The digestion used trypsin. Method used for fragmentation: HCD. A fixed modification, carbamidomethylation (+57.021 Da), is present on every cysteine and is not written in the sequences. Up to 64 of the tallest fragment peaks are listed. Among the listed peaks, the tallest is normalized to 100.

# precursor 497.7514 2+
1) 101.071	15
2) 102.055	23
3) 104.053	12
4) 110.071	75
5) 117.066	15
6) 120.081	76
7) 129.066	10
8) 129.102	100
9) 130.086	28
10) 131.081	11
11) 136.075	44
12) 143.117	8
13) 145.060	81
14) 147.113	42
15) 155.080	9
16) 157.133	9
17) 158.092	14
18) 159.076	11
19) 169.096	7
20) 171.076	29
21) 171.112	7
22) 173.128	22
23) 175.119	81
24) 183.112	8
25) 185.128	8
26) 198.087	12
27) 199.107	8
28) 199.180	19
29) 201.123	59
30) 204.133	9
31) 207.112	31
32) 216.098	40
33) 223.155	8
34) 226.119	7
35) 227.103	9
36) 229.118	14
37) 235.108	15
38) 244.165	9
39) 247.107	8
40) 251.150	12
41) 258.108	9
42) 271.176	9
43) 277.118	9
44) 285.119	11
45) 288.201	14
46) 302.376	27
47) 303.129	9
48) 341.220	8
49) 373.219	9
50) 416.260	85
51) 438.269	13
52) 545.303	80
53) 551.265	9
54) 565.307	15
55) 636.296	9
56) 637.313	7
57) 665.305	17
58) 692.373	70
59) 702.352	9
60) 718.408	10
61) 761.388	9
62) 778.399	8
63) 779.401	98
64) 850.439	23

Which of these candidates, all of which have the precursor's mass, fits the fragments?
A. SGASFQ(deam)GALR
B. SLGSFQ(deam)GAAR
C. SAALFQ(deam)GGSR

(A)
The b and y ions that match come to 10 for A, 2 for B and 2 for C.

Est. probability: 99%
Peak annotations: y7+ (779.401) | y4+ (416.260) | b2+ (145.060) | y1+ (175.119) | y5+ (545.303) | imm F (120.081) | y6+ (692.373) | b3+ (216.098) | internal SF-CO (207.112) | y8+ (850.439) | a2+ (117.066) | internal SF (235.108) | internal GA-CO (101.071) | y1-NH3+ (158.092) | y2+ (288.201) | b3-H2O+ (198.087) | b4-H2O+ (285.119) | internal AS (159.076) | internal AS-CO (131.081) | internal GA (129.066) | internal Q(deam)GA (258.108) | y7-H2O+ (761.388) | b4+ (303.129) | internal FQ(deam) (277.118) | internal AL-CO (157.133) | y2-NH3+ (271.176) | internal AL (185.128)